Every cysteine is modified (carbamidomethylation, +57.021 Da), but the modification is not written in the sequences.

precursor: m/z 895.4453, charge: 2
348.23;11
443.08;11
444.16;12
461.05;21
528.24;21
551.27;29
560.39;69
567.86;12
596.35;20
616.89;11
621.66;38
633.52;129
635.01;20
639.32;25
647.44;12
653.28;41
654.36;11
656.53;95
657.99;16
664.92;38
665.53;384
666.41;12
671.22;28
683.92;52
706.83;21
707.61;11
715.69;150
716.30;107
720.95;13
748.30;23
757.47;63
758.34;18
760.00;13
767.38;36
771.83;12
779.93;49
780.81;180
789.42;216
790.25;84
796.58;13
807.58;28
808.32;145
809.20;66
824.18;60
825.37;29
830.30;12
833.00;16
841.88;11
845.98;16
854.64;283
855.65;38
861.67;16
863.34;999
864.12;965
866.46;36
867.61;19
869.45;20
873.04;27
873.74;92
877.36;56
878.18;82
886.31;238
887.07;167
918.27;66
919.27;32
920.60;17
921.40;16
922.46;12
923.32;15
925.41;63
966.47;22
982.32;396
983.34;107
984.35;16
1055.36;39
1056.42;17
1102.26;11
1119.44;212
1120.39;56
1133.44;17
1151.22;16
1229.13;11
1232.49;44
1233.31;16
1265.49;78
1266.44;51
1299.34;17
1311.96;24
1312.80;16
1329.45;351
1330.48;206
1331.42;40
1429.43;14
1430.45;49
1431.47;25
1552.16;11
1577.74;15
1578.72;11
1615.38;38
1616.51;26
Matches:
1) LVFTPLHGTGQMM(+15.99)GER (possible)
2) LVFTPLHGTGQM(+15.99)MGER (possible)
Source protein: Phosphoglucomutase (C8U37_106131, A0A2T5IMG8); Protein positions: 234-249
Assignments, taking the likeliest candidate:
461.05 → b4+
560.39 → y10++
639.32 → y5+
653.28 → b6-H2O+
654.36 → b6-H2O+ 13C
665.53 → y12++
671.22 → b6+
715.69 → y13++
767.38 → y6+
789.42 → y14++
808.32 → b7+
809.20 → b7+ 13C
824.18 → y7+
825.37 → y7+ 13C
886.31 → precursor-H2O++
925.41 → y8+
966.47 → b9+
982.32 → y9+
983.34 → y9+ 13C
1119.44 → y10+
1120.39 → y10+ 13C
1232.49 → y11+
1233.31 → y11+ 13C
1265.49 → b12-NH3+
1266.44 → b12-NH3+ 13C
1329.45 → y12+
1330.48 → y12+ 13C
1430.45 → y13+
1431.47 → y13+ 13C

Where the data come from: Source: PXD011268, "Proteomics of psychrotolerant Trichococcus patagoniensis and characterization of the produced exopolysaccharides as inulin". The biological material was derived from Trichococcus patagoniensis. The sample: strain: DSM 18806T; material: cells; treatment: growth at 0 °C; extract: French press lysate, in-gel tryptic digest; fraction: gel slice b. Digestion: trypsin. Instrument: LTQ Orbitrap; fragmentation: CID. Fragment masses are of low resolution, good to about 0.5 m/z.